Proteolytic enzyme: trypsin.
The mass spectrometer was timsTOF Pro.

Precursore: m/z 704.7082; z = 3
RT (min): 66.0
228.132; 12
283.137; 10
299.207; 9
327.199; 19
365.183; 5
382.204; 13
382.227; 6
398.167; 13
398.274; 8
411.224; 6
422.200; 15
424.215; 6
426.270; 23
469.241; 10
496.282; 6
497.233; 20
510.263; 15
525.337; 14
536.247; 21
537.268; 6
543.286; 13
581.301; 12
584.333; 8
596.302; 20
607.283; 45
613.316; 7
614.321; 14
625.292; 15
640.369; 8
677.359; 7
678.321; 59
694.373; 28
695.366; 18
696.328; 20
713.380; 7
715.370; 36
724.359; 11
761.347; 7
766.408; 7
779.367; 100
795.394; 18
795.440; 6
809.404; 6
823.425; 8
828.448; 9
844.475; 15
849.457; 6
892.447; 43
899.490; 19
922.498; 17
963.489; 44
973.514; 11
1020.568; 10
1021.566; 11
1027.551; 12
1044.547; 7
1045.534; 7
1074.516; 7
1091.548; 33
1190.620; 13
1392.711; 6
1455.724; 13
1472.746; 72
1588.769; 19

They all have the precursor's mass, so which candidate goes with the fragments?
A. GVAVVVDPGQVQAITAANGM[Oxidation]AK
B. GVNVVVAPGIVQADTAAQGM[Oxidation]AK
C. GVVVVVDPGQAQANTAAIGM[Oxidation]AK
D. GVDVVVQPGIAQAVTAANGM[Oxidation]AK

Option: A; peptide: GVAVVVDPGQVQAITAANGM[Oxidation]AK. b and y ions with a match: 18 for A, 2 for B, 7 for C and 6 for D.

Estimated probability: 0.99
Peaks accounted for:
m/z 779.367: y8
m/z 1472.746: y15
m/z 678.321: y7
m/z 607.283: y6
m/z 963.489: y10
m/z 892.447: y9
m/z 715.370: y8-CH4SO
m/z 1091.548: y11
m/z 426.270: b5
m/z 536.247: y5
m/z 899.490: y10-CH4SO
m/z 327.199: b4
m/z 922.498: b10
m/z 510.263: int. PGQVQ
m/z 422.200: y4
m/z 614.321: y7-CH4SO
m/z 525.337: b6
m/z 398.167: int. DPGQ
m/z 1455.724: y15-NH3
m/z 382.204: int. PGQV
m/z 1190.620: y12
m/z 543.286: y6-CH4SO
m/z 581.301: int. PGQVQA
m/z 1027.551: y11-CH4SO
m/z 228.132: b3
m/z 1021.566: b11
m/z 283.137: int. PGQ
m/z 828.448: y9-CH4SO
m/z 299.207: a4
m/z 640.369: b7
m/z 398.274: a5
m/z 1074.516: y11-NH3
m/z 537.268: y11-H2O^2+
m/z 411.224: int. VVDP
m/z 365.183: y3